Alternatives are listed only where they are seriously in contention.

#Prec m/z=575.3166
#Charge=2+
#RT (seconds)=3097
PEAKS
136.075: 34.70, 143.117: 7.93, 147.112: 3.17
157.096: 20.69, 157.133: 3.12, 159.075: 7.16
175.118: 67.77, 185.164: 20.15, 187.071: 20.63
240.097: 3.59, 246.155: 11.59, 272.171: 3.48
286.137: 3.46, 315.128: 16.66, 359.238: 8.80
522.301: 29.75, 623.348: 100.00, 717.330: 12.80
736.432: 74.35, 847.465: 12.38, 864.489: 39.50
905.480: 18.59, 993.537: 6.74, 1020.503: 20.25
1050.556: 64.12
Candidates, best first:
* VGEQLTYLAR | very strong
Modifications: none
Chemical formula: C51H84N14O16
Precursor mass error: -0.3 ppm
Share of listed intensity explained: 85%
Bond coverage: 9 of 9
Observed mass: 1148.619 Da
Peak assignments:
623.348 y5
736.432 y6
175.118 y1
1050.556 y9
864.489 y7
136.075 immonium Y
522.301 y4
157.096 b2
187.071 GE internal
315.128 GEQ internal
847.465 y7-NH3
246.155 y2
359.238 y3
159.075 GE-CO internal
993.537 y8
286.137 b3

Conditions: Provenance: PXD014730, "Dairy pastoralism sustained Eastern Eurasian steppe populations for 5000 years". Conditions of this sample: organism: Homo sapiens (ancient); material: dental calculus; extract: demineralized, SP3 protein extraction. The digestion used trypsin. Run on Q Exactive.